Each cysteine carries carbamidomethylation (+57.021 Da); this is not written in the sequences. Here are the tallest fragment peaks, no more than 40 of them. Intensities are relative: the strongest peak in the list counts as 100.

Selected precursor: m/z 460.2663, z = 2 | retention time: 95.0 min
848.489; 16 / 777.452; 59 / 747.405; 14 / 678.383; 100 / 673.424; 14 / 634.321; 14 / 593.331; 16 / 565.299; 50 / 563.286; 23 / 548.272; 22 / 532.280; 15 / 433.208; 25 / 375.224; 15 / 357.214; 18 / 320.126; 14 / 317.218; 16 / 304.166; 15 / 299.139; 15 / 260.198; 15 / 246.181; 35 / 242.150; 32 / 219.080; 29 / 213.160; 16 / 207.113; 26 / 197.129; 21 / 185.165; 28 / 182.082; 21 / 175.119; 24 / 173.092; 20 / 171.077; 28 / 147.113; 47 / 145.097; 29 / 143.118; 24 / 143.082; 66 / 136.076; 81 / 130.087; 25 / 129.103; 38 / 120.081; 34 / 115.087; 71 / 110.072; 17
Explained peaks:
- 678.383: y5+
- 115.087: a2+
- 143.082: b2+
- 777.452: y6+
- 565.299: y4+
- 147.113: y1+
- 129.103: y1-H2O+
- 246.181: y2+
- 242.150: b3+
- 185.165: int VL-CO
- 433.208: int LW(kyn)E
- 130.087: y1-NH3+
- 548.272: y4-NH3+
- 357.214: y3-H2O+
- 213.160: int VL
- 848.489: y7+
- 532.280: int VLW(kyn)E
- 304.166: int LW(kyn)
- 375.224: y3+
- 320.126: int W(kyn)E
Potential peptides:
- AAVLW(kyn)EVK (confidence 90%)
Mods: oxidation to kynurenine on W5
Chemical formula: C43H70N10O12
Theoretical neutral mass: 918.5175 Da
Precursor error: +0.6 ppm
Matched intensity: 60%
Bond coverage: 7 of 7
Protein's organism: Homo sapiens
Order taken from the database: none

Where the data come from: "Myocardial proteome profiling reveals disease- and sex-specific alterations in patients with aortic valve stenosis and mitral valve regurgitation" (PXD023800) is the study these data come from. This one is from Homo sapiens. Sample conditions: run type: pooled QC; method: Q Exactive HF-X, label-free data-dependent acquisition, unfractionated. Protease used: trypsin. Peptide fragmentation: HCD.